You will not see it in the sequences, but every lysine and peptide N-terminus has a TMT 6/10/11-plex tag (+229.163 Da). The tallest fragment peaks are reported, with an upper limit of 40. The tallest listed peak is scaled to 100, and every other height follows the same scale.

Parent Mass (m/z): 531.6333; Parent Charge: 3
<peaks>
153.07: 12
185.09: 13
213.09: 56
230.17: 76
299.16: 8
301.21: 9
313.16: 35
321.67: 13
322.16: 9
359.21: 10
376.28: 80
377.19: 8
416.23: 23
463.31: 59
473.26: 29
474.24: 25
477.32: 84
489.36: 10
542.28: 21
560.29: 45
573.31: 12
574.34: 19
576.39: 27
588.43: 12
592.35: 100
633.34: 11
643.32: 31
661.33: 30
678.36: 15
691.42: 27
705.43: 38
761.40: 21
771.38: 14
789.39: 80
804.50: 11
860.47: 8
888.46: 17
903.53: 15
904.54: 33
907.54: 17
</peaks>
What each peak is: {"592.35": "y3", "477.32": "y2", "376.28": "y1", "789.39": "b6", "230.17": "tag ion", "560.29": "b4", "705.43": "y4", "643.32": "b5-H2O", "661.33": "b5", "473.26": "b3", "416.23": "b2", "761.40": "a6", "542.28": "b4-H2O", "574.34": "y3-H2O", "888.46": "b7", "771.38": "b6-H2O", "804.50": "y5", "633.34": "a5", "301.21": "b1", "860.47": "a7"}
Likeliest peptide: ADGSTQVIDTK
Posterior probability: 99%
Modified residues: only the fixed ones | Molecular formula: C62[13C]8H119N15[15N]2O24 | Monoisotopic mass: 1591.8823 Da | Cleavages seen: 10 of 10 | Protein: Dihydrolipoyl dehydrogenase (DLD, F6U3F1) | Protein positions: 167-177 | Taxon: Equus caballus | Precursor neutral mass: 1591.878 Da | Residues the ladder does not order: none

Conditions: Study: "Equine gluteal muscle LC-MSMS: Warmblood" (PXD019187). This one is from Equus caballus. Recorded for this sample: strain: Warmblood; material: gluteus medius muscle; mixed groups: myofibrillar myopathy and control horses in one TMT10 set; extract: RIPA buffer protein extract, tryptic peptides. Proteolysis: trypsin. MS/MS acquired on Q Exactive HF.